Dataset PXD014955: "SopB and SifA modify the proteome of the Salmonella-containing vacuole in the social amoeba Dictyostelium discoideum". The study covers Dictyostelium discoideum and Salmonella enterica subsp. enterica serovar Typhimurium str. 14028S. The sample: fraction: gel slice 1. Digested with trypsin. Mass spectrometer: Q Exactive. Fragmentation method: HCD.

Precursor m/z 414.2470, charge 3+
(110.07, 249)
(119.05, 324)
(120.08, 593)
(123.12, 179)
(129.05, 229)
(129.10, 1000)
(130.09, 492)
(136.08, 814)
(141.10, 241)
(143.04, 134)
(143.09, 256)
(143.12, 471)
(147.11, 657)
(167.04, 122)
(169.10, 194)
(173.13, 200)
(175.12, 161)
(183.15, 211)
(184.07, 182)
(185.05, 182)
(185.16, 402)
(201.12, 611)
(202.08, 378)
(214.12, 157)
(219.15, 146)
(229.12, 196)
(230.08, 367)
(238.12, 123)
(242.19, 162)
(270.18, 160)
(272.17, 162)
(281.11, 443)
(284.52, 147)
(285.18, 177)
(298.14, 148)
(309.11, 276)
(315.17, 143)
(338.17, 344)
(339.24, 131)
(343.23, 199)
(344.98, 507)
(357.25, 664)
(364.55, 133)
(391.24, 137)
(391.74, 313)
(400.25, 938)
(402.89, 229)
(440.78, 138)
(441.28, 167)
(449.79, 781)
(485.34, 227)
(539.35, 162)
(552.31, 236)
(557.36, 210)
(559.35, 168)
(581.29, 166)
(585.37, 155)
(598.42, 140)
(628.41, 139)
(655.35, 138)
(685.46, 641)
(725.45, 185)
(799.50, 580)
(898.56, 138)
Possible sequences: {"NDIVNSLKPIK": "firm"}
Calculated monoisotopic mass: 1239.7187 Da; Precursor error: +0.4 ppm; Share of listed intensity explained: 43%; Bonds covered: 8 of 10; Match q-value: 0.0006; Taxon: Dictyostelium discoideum; Neutral mass: 1239.719 Da; Order not fixed by the main ion series: N1-D2, P9-I10
Annotation: y1+ = 147.11, y3+ = 357.25, y4+ = 485.34, y5+ = 598.42, y6+ = 685.46, y6++ = 343.23, y7+ = 799.50, y7++ = 400.25, y8+ = 898.56, y8++ = 449.79, b2+ = 230.08, y1-H2O+ = 129.10, y1-NH3+ = 130.09, y2-H2O+ = 242.19, y3-H2O+ = 339.24, y7-NH3++ = 391.74, y8-H2O++ = 440.78, y8-NH3++ = 441.28, a2+ = 202.08, a3+ = 315.17